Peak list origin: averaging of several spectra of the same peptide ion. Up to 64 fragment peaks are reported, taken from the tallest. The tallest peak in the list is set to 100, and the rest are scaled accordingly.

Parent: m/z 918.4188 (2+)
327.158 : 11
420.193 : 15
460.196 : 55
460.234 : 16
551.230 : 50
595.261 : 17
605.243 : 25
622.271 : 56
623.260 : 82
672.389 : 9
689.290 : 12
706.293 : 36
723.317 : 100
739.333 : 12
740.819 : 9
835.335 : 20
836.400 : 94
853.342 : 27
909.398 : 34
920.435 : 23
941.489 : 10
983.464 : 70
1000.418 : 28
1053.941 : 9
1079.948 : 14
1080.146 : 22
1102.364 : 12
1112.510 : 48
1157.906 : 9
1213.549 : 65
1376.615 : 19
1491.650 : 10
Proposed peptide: SGSIDYTEFLTAMMNR
P(correct): 0.99
Formula: C78H122N20O27S2
Matched intensity: 85%
Cleavages seen: 10 of 15
Order not shown by the fragments: S1-I4, M14-R16
Peak assignments:
327.158 → b4-H2O+
420.193 → y3+
460.196 → b5+
551.230 → y4+
595.261 → a6+
605.243 → b6-H2O+
622.271 → y5+
623.260 → b6+
706.293 → b7-H2O+
723.317 → y6+
835.335 → b8-H2O+
836.400 → y7+
853.342 → b8+
909.398 → prec-H2O++
983.464 → y8+
1000.418 → b9+
1112.510 → y9+
1213.549 → y10+
1376.615 → y11+
1491.650 → y12+

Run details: The sample comes from Zea mays. The peptide ions were fragmented by CID.